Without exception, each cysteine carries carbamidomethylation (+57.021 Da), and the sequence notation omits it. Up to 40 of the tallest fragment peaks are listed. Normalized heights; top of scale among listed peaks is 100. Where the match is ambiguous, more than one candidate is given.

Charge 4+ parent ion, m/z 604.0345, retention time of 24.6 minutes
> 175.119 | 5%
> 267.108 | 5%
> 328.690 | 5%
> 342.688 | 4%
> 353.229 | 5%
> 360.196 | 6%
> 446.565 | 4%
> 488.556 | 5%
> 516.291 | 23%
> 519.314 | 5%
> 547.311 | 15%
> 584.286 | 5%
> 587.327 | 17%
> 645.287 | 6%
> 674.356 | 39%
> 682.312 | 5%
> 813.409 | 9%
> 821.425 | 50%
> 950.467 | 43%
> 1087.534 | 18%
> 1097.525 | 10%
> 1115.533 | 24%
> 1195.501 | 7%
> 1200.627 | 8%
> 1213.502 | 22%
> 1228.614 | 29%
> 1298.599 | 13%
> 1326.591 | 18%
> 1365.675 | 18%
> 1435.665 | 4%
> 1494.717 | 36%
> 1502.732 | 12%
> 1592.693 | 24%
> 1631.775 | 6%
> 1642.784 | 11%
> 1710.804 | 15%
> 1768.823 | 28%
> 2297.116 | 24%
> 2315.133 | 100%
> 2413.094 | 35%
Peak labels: 175.12 [y1], 267.11 [internal HE], 342.69 [b6-H3PO4²⁺], 353.23 [b3-H3PO4], 360.20 [y3], 488.56 [b12³⁺], 516.29 [y5], 547.31 [b5-H3PO4], 587.33 [y6], 645.29 [b5], 674.36 [y7], 813.41 [b7-H3PO4], 821.43 [y8], 950.47 [y9], 1087.53 [y10], 1115.53 [b10-H3PO4], 1195.50 [b10-H2O], 1213.50 [b10], 1228.61 [b11-H3PO4], 1298.60 [a11], 1326.59 [b11], 1365.68 [b12-H3PO4], 1494.72 [b13-H3PO4], 1502.73 [y14], 1592.69 [b13], 1631.78 [y15], 1768.82 [y16]
Call: RLT(ph)GHHETSNIHEFSAGVANR
Assignment confidence: secure
Calculated monoisotopic mass: 2412.1084 Da | Error: +0.2 ppm | Explained intensity: 68% | Precursor neutral mass: 2412.109 Da | Residues whose order the peaks leave open: R1-H5, T8-N10, G17-V18, A19-N20

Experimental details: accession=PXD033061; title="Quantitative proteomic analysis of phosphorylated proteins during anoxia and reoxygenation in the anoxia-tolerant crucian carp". Sample from Carassius carassius. Conditions of this sample: material: brain; extract: phosphopeptides (TiO2 enrichment). Proteins were cut into peptides with trypsin. Analysis was carried out on Q Exactive.